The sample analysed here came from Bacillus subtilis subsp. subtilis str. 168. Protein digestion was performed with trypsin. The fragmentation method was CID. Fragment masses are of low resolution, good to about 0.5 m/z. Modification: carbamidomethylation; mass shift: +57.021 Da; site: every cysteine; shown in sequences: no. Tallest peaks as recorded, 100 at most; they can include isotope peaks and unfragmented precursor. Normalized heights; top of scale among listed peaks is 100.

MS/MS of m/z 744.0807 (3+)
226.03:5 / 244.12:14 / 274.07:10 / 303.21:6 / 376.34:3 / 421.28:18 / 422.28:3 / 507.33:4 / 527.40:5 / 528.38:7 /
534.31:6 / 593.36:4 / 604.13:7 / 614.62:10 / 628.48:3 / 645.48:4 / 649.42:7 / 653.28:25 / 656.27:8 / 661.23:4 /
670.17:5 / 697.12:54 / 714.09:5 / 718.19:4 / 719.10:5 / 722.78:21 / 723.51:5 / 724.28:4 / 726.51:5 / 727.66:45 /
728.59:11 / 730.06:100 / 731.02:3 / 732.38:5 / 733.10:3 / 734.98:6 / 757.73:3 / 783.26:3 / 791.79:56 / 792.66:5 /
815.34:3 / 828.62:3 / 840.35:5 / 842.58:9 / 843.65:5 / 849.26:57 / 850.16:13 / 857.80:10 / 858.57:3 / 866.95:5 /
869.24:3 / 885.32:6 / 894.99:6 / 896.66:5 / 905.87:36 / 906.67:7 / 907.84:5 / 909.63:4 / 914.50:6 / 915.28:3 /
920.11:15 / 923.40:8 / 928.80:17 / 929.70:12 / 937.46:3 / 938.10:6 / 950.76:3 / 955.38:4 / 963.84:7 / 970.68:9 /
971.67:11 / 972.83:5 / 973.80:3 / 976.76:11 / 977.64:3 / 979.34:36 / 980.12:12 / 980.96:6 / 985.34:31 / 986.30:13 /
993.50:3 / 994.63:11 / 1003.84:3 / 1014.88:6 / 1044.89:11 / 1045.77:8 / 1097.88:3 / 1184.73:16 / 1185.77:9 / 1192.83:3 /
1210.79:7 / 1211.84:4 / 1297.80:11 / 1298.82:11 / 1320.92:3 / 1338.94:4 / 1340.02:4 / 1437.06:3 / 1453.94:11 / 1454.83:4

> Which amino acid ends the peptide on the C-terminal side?
K = lysine.

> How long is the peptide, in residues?
The peptide has 19 residues.

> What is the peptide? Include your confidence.
[+43.0058]-VMFIDKPENLSRVITSIPK
Confidence: 0.85
Lower-ranked matches: none

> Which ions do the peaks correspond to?
244.12: y2+
274.07: b2+
421.28: b3+
422.28: b3+ 13C
527.40: y5-H2O+
534.31: b4+
614.62: y11++
649.42: b5+
653.28: y17+++
697.12: y18+++
727.66: y13++
791.79: y14++
849.26: y15++
905.87: y16++
937.46: b16++
979.34: y17++
985.34: b17-H2O++ or b8-H2O+
1044.89: y18++
1453.94: y13+
1454.83: y13+ 13C

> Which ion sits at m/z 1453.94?
m/z 1453.94: y13+, the last 13 residues (PENLSRVITSIPK), charge 1+.

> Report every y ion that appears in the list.
y2, y11, y13, y14, y15, y16, y17 and y18.